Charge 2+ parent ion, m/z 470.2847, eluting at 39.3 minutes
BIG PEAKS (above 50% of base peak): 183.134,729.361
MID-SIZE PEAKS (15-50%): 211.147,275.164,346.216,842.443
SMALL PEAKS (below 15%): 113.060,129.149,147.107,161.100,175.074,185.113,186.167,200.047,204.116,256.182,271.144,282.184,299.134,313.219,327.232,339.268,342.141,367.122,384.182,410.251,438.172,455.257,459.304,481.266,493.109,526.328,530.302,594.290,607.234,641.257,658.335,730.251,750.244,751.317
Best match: PIAQALAAGK [very strong, 99%]
Chemical formula: C42H74N12O12 | Precursor mass error: -0.1 ppm | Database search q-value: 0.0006 | Order not shown by the fragments: P1-I2, A8-G9
Matched peaks: {"147.11": "y1", "275.16": "y3", "346.22": "y4", "459.30": "y5", "211.15": "b2", "282.18": "b3", "410.25": "b4", "481.27": "b5", "271.14": "internal AQA"}

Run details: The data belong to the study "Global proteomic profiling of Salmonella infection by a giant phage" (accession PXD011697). The specimen is from Salmonella phage SPN3US. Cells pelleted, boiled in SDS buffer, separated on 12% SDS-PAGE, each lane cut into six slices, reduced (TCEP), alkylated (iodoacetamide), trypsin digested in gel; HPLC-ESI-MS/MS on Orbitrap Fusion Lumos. Sample conditions: material: cells; medium: M9CA medium with glucose. Peptides were produced with trypsin as the protease. Spectra were acquired on Orbitrap Fusion Lumos.